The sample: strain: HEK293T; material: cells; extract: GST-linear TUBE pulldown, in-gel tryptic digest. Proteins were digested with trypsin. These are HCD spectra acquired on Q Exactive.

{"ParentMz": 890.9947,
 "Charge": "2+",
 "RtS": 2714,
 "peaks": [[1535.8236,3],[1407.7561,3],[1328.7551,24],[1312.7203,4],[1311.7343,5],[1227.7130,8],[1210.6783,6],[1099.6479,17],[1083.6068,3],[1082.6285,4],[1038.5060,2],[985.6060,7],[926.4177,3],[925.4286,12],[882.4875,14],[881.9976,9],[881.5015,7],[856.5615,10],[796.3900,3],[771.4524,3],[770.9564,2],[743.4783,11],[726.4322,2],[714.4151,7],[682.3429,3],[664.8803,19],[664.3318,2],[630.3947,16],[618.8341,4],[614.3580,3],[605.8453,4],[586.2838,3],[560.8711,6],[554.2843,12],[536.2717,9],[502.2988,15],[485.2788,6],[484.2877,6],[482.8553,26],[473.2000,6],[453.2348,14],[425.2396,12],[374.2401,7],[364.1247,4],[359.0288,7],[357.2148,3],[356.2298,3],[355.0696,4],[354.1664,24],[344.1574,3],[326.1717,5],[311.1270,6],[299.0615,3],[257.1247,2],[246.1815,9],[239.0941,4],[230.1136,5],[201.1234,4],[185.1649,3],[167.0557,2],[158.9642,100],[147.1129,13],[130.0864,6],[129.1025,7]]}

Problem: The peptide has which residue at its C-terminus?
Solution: Lysine, K.

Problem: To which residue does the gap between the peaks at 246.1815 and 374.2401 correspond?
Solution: Taking the difference yields 128.0586, in agreement with glutamine (Q), residue mass 128.0586.

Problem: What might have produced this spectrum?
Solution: [Gln->pyro-Glu]-QELVTQNELLKQQVK
Confidence: high

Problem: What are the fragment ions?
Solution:
mz,ion
129.1025,y1-H2O
130.0864,y1-NH3
147.1129,y1
201.1234,int(VT)
230.1136,int(TQ)
246.1815,y2
257.1247,int(QQ)
326.1717,a3
344.1574,int(TQN)
354.1664,b3
356.2298,y3-H2O
357.2148,y3-NH3
374.2401,y3
425.2396,a4
453.2348,b4
473.2000,int(TQNE)
484.2877,y4-H2O
502.2988,y4
536.2717,b5-H2O
554.2843,b5
605.8453,y10-NH3²⁺
614.3580,y10²⁺
630.3947,y5
664.3318,b6-H2O
664.8803,y11²⁺
682.3429,b6
714.4151,y12²⁺
743.4783,y6
770.9564,y13²⁺
771.4524,y13²⁺ isotope
796.3900,b7
856.5615,y7
881.9976,precursor-H2O²⁺
882.4875,precursor-NH3²⁺
925.4286,b8
985.6060,y8
1038.5060,b9
1082.6285,y9-NH3
1099.6479,y9
1210.6783,y10-NH3
1227.7130,y10
1311.7343,y11-NH3
1328.7551,y11
1407.7561,b12

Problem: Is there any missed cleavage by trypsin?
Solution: The peptide has 1, after K11.

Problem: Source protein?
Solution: TNFAIP3-interacting protein 1 (TNIP1, Q15025), residues 453 to 467.